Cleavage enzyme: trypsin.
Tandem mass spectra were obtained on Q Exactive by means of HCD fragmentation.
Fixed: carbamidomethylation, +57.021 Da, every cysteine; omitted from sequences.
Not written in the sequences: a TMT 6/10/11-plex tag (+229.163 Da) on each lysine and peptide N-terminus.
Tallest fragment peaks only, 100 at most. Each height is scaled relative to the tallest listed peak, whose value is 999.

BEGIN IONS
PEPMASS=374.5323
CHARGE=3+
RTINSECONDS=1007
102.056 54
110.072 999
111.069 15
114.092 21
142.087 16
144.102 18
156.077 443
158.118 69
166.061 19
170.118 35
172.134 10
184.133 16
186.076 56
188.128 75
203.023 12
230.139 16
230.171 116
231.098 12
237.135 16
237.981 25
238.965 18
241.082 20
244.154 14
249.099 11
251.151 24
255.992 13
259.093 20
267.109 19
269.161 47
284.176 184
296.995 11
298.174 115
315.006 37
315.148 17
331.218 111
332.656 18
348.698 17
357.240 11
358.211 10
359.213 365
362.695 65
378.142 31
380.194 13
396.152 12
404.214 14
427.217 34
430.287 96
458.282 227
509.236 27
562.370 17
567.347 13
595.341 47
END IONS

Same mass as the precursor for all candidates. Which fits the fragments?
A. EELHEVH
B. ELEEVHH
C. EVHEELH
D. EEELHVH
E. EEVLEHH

Candidate C: EVHEELH. Matched b and y ions by option: 2 for A, 2 for B, 9 for C, 2 for D and 2 for E.

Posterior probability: 98%
Peak identities:
- 156.08: y_1 +H
- 269.16: y_2 +L
- 332.66: y_5 2+ +HEE
- 359.21: b_1 +E
- 458.28: b_2 +V
- 595.34: b_3 +H
- 298.17: b_3 2+
- 362.70: b_4 2+ +E
- 427.22: b_5 2+ +E
- 251.15: y_2-H2O
- 380.19: y_3-H2O
- 509.24: y_4-H2O
- 331.22: a_1
- 430.29: a_2
- 567.35: a_3
- 231.10: int. EE-CO
- 237.14: int. VH
- 241.08: int. EE-H2O
- 249.10: int. HE-H2O
- 259.09: int. EE
- 267.11: int. HE
- 378.14: int. HEE-H2O
- 396.15: int. HEE
- 102.06: imm. E
- 110.07: imm. H
- 230.17: whole tag